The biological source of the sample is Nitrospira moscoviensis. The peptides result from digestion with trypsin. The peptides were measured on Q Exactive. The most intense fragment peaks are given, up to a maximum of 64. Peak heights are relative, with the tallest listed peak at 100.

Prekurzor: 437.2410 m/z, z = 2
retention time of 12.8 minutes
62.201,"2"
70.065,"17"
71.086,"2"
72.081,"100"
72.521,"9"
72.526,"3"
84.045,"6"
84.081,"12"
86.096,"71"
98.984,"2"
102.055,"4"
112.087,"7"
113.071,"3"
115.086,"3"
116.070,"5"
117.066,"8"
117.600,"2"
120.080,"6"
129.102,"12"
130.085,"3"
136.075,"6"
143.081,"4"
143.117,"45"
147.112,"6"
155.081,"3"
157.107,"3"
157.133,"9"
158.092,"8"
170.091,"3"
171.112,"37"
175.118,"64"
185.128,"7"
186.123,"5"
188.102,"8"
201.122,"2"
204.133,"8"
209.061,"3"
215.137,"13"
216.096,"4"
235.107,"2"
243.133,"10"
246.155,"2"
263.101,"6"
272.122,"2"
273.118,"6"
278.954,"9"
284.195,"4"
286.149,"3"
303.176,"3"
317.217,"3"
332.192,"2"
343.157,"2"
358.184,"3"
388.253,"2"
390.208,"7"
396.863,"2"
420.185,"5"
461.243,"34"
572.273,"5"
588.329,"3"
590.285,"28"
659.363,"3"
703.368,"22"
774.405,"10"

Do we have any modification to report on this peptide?
Nope.

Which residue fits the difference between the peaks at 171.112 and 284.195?
The separation is 113.083, consistent with leucine or isoleucine (L/I) at residue mass 113.084.

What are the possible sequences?
VALEASQR, probability 99%

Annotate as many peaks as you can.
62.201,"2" unassigned
70.065,"17" unassigned
71.086,"2" unassigned
72.081,"100" immonium V
72.521,"9" unassigned
72.526,"3" unassigned
84.045,"6" immonium E-H2O
84.081,"12" unassigned
86.096,"71" immonium L/I
98.984,"2" unassigned
102.055,"4" immonium E
112.087,"7" immonium R-NH3
113.071,"3" unassigned
115.086,"3" unassigned
116.070,"5" unassigned
117.066,"8" unassigned
117.600,"2" unassigned
120.080,"6" unassigned
129.102,"12" unassigned
130.085,"3" unassigned
136.075,"6" unassigned
143.081,"4" unassigned
143.117,"45" a2
147.112,"6" unassigned
155.081,"3" unassigned
157.107,"3" y1-H2O
157.133,"9" int AL-CO
158.092,"8" y1-NH3
170.091,"3" unassigned
171.112,"37" b2
175.118,"64" y1
185.128,"7" int AL
186.123,"5" unassigned
188.102,"8" int SQ-CO
201.122,"2" unassigned
204.133,"8" unassigned
209.061,"3" unassigned
215.137,"13" int LE-CO
216.096,"4" int SQ
235.107,"2" unassigned
243.133,"10" int LE
246.155,"2" unassigned
263.101,"6" unassigned
272.122,"2" unassigned
273.118,"6" unassigned
278.954,"9" unassigned
284.195,"4" b3
286.149,"3" y2-NH3
303.176,"3" y2
317.217,"3" unassigned
332.192,"2" unassigned
343.157,"2" unassigned
358.184,"3" unassigned
388.253,"2" unassigned
390.208,"7" y3
396.863,"2" unassigned
420.185,"5" unassigned
461.243,"34" y4
572.273,"5" y5-H2O
588.329,"3" unassigned
590.285,"28" y5
659.363,"3" unassigned
703.368,"22" y6
774.405,"10" y7